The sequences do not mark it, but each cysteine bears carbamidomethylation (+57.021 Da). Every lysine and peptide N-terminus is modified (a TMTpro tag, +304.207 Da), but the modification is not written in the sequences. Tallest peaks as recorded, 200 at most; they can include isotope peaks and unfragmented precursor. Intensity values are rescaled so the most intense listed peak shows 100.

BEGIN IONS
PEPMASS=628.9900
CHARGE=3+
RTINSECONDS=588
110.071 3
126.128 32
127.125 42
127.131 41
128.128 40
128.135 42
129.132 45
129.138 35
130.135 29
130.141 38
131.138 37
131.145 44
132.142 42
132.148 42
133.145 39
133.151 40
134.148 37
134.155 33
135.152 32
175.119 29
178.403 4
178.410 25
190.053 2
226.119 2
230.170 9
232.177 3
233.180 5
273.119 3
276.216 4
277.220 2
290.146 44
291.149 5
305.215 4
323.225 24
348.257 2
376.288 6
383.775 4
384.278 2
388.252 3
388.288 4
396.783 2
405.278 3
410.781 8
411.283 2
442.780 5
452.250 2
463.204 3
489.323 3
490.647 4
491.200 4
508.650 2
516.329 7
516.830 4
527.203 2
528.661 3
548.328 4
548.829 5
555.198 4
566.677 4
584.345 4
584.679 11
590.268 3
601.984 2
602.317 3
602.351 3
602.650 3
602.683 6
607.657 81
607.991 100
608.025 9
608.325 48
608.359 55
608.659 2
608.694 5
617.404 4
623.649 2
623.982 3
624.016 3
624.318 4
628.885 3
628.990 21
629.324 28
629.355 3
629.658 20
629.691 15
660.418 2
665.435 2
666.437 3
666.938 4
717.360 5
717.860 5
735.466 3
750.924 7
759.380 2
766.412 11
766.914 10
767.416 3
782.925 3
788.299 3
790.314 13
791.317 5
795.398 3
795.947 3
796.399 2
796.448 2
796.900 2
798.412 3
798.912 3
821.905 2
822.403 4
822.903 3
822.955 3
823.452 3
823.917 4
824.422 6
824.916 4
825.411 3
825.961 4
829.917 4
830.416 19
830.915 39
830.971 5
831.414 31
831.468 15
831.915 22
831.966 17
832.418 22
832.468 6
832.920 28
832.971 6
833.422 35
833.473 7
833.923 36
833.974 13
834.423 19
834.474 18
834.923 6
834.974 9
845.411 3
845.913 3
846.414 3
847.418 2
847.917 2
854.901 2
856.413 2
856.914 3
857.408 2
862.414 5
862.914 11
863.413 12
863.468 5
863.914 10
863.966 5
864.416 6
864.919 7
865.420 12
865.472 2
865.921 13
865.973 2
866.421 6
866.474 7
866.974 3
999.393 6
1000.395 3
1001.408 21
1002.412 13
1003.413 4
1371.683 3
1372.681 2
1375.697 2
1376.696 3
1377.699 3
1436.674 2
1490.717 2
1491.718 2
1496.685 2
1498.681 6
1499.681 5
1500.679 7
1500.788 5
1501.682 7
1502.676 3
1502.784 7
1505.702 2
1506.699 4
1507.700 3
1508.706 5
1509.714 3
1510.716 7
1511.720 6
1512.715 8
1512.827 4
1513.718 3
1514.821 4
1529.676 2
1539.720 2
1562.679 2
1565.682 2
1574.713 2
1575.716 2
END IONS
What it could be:
  M(+15.99)KPNPQCDDR (possible)
Neutral mass: 1883.948 Da
Identified fragments:
607.991,p-CH4SO+++ isotope
607.657,p-CH4SO+++
608.325,p-CH4SO+++ 2nd isotope
129.132,tag reporter
290.146,y2
131.145,tag reporter
132.148,tag reporter
128.135,tag reporter
132.142,tag reporter
127.125,tag reporter
127.131,tag reporter
128.128,tag reporter
133.151,tag reporter
133.145,tag reporter
130.141,tag reporter
131.138,tag reporter
134.148,tag reporter
129.138,tag reporter
134.155,tag reporter
126.128,tag reporter
135.152,tag reporter
175.119,y1
130.135,tag reporter
629.324,p+++ isotope
1001.408,y8
628.990,p+++
629.658,p+++ 2nd isotope
790.314,y6
1002.412,y8 isotope
791.317,y6 isotope
291.149,y2 isotope
442.780,b2++
548.829,b4++ isotope
717.360,y9++
717.860,y9++ isotope
305.215,cleaved tag
1003.413,y8 2nd isotope
548.328,b4++
798.912,b8++ isotope
798.412,b8++
273.119,y2-NH3
452.250,b1
608.659,p-CH4SO+++ 3rd isotope

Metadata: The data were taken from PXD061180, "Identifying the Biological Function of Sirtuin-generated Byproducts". The biological material was derived from Homo sapiens. Recorded for this sample: strain: HCT116; material: cell lysate; extract: soluble fraction after 48-58 °C heat gradient; multiplexed treatments: water control, O-acetyl-ADP-ribose, ADP-ribose, nicotinamide, NAD, AMP (1 mM each). The protein sample was treated with trypsin for digestion. Spectra from Orbitrap Fusion Lumos, fragmentation method HCD.